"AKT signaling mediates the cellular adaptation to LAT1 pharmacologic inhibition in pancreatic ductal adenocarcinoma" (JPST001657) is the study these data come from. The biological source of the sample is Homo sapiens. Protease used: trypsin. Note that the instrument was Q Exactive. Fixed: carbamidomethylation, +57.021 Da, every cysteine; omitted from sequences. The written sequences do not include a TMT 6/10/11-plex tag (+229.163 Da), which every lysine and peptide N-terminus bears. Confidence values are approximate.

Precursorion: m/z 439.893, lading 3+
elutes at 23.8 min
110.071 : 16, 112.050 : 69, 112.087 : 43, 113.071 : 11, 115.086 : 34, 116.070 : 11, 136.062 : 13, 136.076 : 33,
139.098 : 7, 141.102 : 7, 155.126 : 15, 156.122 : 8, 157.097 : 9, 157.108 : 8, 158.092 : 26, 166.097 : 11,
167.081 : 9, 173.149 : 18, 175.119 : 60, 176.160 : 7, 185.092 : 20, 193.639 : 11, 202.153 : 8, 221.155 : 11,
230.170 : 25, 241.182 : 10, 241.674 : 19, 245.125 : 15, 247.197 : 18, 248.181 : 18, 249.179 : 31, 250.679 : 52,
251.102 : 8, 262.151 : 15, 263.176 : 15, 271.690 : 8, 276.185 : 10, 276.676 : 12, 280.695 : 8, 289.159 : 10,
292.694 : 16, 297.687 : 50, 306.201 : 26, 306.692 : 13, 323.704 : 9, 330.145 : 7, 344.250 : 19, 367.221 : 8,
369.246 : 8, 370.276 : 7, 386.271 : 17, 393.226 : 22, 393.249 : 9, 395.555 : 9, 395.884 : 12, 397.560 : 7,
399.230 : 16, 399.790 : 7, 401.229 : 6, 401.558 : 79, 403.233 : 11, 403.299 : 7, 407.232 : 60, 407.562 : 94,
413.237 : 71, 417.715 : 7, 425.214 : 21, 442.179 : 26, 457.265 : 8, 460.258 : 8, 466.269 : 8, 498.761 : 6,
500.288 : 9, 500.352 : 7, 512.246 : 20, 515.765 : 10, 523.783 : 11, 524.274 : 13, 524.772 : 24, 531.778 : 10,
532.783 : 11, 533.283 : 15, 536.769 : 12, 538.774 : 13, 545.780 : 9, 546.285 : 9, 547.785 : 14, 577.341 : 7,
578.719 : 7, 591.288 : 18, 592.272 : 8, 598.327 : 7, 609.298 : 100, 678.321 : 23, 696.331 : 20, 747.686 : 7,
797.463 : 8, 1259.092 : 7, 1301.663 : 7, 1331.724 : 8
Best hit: RRS[Phospho]PSYSR (confidence 0.99)
Formula: C49[13C]4H90N18[15N]O18P; Calculated monoisotopic mass: 1316.6553 Da; Intensity explained: 31%; Backbone bonds with an ion: 7 of 7; Stretches of unproven order: none
Fragment ions: 609.298 = y5, 175.119 = y1, 407.232 = prec-98^3+, 112.087 = immonium R-17, 136.076 = immonium Y, 306.201 = b3-98^2+, 158.092 = y1-17, 230.170 = tag ion, 678.321 = y6-98, 425.214 = y3, 512.246 = y4, 591.288 = y5-18, 386.271 = b1, 263.176 = b2-17^2+, 262.151 = y2, 245.125 = y2-17, 193.639 = b1^2+, 271.690 = b2^2+, 157.108 = y1-18, 592.272 = y5-17, 417.715 = y7-98^2+